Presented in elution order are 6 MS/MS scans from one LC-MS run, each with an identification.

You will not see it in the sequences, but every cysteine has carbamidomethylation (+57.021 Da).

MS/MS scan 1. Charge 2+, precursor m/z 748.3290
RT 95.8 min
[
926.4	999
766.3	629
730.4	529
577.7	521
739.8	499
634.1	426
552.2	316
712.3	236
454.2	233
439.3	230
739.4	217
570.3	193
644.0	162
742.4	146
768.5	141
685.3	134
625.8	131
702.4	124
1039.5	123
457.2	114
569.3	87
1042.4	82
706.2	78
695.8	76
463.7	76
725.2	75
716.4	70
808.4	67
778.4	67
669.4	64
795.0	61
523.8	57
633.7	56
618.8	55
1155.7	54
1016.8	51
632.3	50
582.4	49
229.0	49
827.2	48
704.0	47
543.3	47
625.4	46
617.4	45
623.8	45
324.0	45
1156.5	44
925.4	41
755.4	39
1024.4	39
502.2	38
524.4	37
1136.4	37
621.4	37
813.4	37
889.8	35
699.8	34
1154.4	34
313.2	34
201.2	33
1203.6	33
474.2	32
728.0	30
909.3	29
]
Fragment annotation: y7 at 926.4, y6 at 766.3, b6 at 730.4, y9^2+ at 577.7, y10^2+ at 634.1, b5-H2O at 552.2, b6-H2O at 712.3, y3 at 454.2, b4-H2O at 439.3, precursor-H2O^2+ at 739.4, b5 at 570.3, a6 at 702.4, y8 at 1039.5, b4 at 457.2, b9 at 1042.4, y7^2+ at 463.7, y5 at 669.4, b2 at 229.0, b9-H2O at 1024.4, y9-H2O at 1136.4, y9 at 1154.4, a2 at 201.2, y7-NH3 at 909.3
First choice: EVIDLCPSQCM(ox)K (prob. 0.99)
Mods: oxidation on M11; Chemical formula: C60H102N16O22S3; Order not shown by the fragments: E1-V2, S8-Q9, C10-K12

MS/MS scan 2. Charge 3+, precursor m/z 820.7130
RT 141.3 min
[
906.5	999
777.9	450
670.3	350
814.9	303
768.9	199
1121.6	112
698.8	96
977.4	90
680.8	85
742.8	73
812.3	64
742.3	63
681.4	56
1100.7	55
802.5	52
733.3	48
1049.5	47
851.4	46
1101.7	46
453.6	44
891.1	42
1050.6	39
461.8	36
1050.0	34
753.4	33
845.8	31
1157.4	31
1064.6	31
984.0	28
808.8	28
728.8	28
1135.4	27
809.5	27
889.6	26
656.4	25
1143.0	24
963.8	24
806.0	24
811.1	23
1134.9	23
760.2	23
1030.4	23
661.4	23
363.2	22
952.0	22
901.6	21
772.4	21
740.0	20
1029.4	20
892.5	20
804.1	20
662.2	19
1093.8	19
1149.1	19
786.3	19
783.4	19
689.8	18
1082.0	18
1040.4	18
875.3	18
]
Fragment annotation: y7 at 906.5, b17^2+ at 777.9, b14^2+ at 670.3, precursor-H2O^3+ at 814.9, b17-H2O^2+ at 768.9, y10 at 1121.6, b15^2+ at 698.8, y8 at 977.4, y13^2+ at 680.8, b11 at 1100.7, b11 isotope at 1101.7, b19^2+ at 891.1, y9 at 1064.6, b20^2+ at 984.0, y6 at 809.5, y3 at 363.2
First choice: AGGLGKDICDLPAAGSAPEWMSEK (prob. 0.90)
Mods: only the fixed ones; Chemical formula: C105H166N28O36S2; Order not shown by the fragments: A1-L11, P12-A14, S22-K24

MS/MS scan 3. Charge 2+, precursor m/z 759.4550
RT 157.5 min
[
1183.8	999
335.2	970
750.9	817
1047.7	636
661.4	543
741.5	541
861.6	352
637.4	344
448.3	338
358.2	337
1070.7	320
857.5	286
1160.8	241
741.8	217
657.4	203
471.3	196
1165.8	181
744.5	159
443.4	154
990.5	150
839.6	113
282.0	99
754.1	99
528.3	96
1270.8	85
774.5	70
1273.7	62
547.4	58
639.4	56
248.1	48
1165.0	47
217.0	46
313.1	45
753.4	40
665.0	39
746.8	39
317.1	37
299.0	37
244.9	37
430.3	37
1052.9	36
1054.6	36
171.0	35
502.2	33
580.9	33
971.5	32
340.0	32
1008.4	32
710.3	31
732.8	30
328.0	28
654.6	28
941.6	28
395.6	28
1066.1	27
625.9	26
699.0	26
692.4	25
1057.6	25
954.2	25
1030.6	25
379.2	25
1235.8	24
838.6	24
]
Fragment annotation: b11 at 1183.8, y3 at 335.2, y10 at 1047.7, y6 at 661.4, y8 at 861.6, y12^2+ at 637.4, y4 at 448.3, b3 at 358.2, b10 at 1070.7, b8 at 857.5, y11 at 1160.8, b6 at 657.4, b4 at 471.3, b11-H2O at 1165.8, b7 at 744.5, a4 at 443.4, y9 at 990.5, b8-H2O at 839.6, b5 at 528.3, b12 at 1270.8, y7 at 774.5, y12 at 1273.7, y5 at 547.4, b6-H2O at 639.4, y2 at 248.1, y4-H2O at 430.3, y11^2+ at 580.9, b9 at 971.5, y10-NH3 at 1030.6
First choice: MLLIGESLNVISTK (prob. 0.99)
Mods: none; Chemical formula: C67H120N16O21S; Order not shown by the fragments: M1-L2, T13-K14

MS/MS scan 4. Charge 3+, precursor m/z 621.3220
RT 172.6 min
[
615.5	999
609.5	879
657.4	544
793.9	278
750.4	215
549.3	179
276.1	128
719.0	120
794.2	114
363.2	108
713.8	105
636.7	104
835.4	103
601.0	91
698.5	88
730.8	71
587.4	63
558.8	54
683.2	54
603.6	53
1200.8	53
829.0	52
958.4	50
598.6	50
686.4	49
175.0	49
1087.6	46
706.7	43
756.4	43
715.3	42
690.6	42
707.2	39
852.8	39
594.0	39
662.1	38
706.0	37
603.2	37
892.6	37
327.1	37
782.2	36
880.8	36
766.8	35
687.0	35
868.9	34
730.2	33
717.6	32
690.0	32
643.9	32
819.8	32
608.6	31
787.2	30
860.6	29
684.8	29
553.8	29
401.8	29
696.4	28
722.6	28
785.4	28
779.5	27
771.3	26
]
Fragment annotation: precursor-H2O^3+ at 615.5, b8 or b14^2+ at 657.4, b17^2+ at 793.9, b16^2+ at 750.4, y5 at 549.3, y2 at 276.1, y3 at 363.2, b18-H2O^2+ at 835.4, b13^2+ at 601.0, y11^2+ at 603.6, b11 at 958.4, y1 at 175.0, b12 at 1087.6, b9 at 756.4, y10^2+ at 553.8
First choice: LGEGTGAAVAMELLDASTR (prob. 0.99)
Mods: none; Chemical formula: C77H132N22O29S; Order not shown by the fragments: L1-A8, A10-M11, D15-A16

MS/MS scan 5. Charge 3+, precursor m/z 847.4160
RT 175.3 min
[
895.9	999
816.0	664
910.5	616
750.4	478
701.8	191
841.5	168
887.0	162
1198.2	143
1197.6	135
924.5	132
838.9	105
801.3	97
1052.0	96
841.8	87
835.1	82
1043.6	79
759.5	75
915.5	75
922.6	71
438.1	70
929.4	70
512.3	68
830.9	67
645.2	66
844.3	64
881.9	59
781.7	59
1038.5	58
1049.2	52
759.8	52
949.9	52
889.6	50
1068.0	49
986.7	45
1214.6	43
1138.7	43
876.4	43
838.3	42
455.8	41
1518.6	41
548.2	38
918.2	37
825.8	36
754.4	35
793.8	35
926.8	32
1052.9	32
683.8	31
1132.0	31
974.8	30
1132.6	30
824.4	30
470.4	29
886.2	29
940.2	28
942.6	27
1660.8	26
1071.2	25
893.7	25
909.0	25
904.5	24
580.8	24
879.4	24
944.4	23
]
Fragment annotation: b15^2+ at 895.9, b14^2+ at 816.0, y7 at 910.5, y6 at 750.4, b12^2+ at 701.8, precursor-H2O^3+ at 841.5, b15-H2O^2+ at 887.0, b20^2+ at 1197.6, b18^2+ at 1052.0, b13^2+ at 759.5, b8-H2O at 915.5, y3 at 438.1, y8^2+ at 512.3, y9 at 1138.7, y7^2+ at 455.8, b19^2+ at 1132.0
First choice: DWGAFDIQKEVIDLCPSQCMK (prob. 0.90)
Mods: only the fixed ones; Chemical formula: C110H170N28O35S3; Order not shown by the fragments: D1-I12, P16-Q18

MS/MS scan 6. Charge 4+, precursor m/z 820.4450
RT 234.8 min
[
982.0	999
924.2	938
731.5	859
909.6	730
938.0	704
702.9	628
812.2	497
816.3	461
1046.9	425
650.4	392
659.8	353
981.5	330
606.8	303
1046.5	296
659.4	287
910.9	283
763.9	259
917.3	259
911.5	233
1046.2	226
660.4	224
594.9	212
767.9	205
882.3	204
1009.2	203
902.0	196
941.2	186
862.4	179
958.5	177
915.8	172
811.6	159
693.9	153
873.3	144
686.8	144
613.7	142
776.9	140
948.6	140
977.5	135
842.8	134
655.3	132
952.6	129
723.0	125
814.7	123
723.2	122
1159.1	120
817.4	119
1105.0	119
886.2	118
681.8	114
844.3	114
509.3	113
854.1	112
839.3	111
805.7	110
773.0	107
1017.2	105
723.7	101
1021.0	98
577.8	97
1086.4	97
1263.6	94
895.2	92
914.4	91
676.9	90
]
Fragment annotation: y25^3+ at 924.2, b14^2+ at 731.5, y16^2+ at 909.6, y17^2+ at 938.0, b13^2+ at 702.9, b12^2+ at 659.8, y18^2+ at 981.5, y16^3+ at 606.8, y19^2+ at 1046.2, b11^2+ at 594.9, b16^2+ at 873.3, b5 at 509.3
First choice: AKHATPLLDQLESGPWPSFVSDLKQEAASR (prob. 0.90)
Mods: none; Chemical formula: C146H228N40O46; Order not shown by the fragments: A1-T5, P6-L11, P15-W16, P17-R30

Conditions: The origin of the sample is Desulfosarcina variabilis str. Montpellier. Cell pellets lysed in urea/thiourea, reduced, alkylated, trypsin digested in solution; nanoLC 240-min gradient, captive spray, amaZon speed ETD ion trap, positive mode, top 20 MS/MS. Experimental condition: strain: 3be13; material: cell pellet. The peptides result from digestion with trypsin. The instrument used was Bruker Daltonics amaZon series. Fragment tolerance: 0.5 m/z.